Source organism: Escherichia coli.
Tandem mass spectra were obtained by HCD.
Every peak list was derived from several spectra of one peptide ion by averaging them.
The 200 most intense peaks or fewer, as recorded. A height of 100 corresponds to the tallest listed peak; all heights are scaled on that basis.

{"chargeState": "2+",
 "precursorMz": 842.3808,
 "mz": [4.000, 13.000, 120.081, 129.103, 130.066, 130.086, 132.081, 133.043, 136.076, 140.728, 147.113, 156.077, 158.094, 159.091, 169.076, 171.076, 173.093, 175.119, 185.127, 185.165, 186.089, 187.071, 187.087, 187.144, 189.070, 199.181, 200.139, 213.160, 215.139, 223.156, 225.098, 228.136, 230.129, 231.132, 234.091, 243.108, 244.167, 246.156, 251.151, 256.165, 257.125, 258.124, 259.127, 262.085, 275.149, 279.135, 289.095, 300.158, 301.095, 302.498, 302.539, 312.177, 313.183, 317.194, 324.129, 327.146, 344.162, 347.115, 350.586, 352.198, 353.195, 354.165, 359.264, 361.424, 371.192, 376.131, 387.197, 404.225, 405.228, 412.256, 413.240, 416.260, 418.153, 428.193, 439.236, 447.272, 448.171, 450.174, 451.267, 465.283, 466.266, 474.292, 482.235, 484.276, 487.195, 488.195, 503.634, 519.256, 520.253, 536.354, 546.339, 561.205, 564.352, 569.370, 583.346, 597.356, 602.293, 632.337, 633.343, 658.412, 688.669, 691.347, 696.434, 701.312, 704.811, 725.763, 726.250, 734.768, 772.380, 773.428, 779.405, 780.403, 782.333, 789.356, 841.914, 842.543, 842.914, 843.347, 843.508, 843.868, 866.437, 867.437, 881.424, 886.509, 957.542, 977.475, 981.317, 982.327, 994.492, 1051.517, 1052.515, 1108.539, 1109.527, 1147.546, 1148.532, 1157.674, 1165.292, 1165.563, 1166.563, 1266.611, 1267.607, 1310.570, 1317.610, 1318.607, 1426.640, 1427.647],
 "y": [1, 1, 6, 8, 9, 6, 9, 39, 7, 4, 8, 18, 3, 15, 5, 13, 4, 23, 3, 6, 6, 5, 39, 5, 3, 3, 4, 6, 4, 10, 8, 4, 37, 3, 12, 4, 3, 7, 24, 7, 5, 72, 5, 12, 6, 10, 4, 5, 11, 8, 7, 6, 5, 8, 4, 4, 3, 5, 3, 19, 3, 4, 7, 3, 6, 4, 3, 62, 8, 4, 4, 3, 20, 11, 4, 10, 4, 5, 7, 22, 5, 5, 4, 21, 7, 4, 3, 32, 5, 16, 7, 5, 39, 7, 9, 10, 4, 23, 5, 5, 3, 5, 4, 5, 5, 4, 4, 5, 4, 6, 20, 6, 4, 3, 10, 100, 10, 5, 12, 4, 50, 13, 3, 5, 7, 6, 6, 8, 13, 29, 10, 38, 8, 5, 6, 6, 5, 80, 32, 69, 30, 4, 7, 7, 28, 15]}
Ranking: {"AWC(cam)TGGGQSFIDSAAR": 0.99}
Mods: carbamidomethylation on C3
Molecular formula: C71H106N22O24S
Explained intensity: 52%
Species: Escherichia coli
Residues whose order the peaks leave open: A1-W2
Marked peaks:
y1+ +R	175.12
y2+ +A	246.16
y3+ +A	317.19
y4+ +S	404.23
y5+ +D	519.26
y6+ +I	632.34
y7+ +F	779.41
y8+ +S	866.44
y9+ +Q	994.49
y10+ +G	1051.52
y11+ +G	1108.54
y12+ +G	1165.56
y13+ +T	1266.61
y14+ +C(cam)	1426.64
b2+ +AW	258.12
b3+ +C(cam)	418.15
y1-NH3+	158.09
y4-NH3+	387.20
y9-NH3+	977.48
y12-H2O+	1147.55
y12-NH3+	1148.53
y14-H2O++	704.81
a2+	230.13
internal GQ	186.09
internal C(cam)T-CO	234.09
internal GGQ	243.11
internal C(cam)T	262.09
internal WC(cam)	347.12
internal C(cam)TGG	376.13
internal WC(cam)T	448.17
immonium F	120.08
immonium C(cam)	133.04
immonium W	159.09
a2+ isotope	231.13
b2+ isotope	259.13
y4+ isotope	405.23
y5+ isotope	520.25
y6+ isotope	633.34
y7+ isotope	780.40
y8+ isotope	867.44
y10+ isotope	1052.52
y11+ isotope	1109.53
y12+ isotope	1166.56
y13+ isotope	1267.61
y14+ isotope	1427.65